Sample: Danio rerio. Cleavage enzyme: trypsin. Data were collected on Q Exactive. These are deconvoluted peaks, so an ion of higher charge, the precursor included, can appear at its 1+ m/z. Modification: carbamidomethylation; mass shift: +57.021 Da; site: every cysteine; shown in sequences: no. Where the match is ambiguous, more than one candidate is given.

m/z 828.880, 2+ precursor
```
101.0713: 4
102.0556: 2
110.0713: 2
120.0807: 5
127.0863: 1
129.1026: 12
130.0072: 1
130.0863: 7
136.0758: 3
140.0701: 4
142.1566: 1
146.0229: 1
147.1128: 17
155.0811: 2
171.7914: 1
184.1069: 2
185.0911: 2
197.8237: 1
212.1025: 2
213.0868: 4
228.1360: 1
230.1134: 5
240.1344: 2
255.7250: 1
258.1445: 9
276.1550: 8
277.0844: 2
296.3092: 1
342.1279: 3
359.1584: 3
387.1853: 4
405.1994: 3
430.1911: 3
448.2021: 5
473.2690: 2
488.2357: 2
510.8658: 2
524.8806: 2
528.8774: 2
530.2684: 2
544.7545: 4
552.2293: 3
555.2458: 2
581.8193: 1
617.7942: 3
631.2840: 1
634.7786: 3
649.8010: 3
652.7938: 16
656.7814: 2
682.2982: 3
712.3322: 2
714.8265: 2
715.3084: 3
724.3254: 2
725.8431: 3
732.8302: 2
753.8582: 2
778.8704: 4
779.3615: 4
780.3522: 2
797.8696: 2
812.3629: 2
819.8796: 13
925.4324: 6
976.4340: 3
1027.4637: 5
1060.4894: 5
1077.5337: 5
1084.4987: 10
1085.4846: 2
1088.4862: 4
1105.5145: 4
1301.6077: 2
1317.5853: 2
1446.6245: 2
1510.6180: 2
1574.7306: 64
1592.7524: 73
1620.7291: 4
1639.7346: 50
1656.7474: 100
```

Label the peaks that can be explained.
147.11 (y1); 276.16 (y2); 405.20 (y3); 552.23 (y4); 715.31 (y5); 1084.50 (y8); 649.80 (y10++); 230.11 (b2); 359.16 (b3); 1105.51 (b9); 1510.62 (b12); 129.10 (y1-H2O); 130.09 (y1-NH3); 258.14 (y2-H2O); 387.19 (y3-H2O); 488.24 (y4-CH4SO); 212.10 (b2-H2O); 213.09 (b2-NH3); 342.13 (b3-NH3); 555.25 (b5-H2O); 712.33 (b6-NH3); 925.43 (b8-NH3); 1088.49 (b9-NH3); 544.75 (b9-NH3++); 682.30 (b11-H2O++); 101.07 (a1); 1077.53 (a9); 819.88 (precursor-H2O++); 1656.75 (precursor); 102.06 (imm(E)); 136.08 (imm(Y))

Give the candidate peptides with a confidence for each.
QTEVDRVNYM[Oxidation]EEK
Confidence: very strong

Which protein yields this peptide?
Troponin I type 2B (skeletal, fast), Tandem duplicate 2 (tnni2b.2, Q6DHP2), residues 32 to 44.

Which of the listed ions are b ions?
b2, b3, b9 and b12.

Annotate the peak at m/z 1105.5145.
The ion at m/z 1105.5145 is b9, corresponding to the first 9 residues (QTEVDRVNY), charge 1+.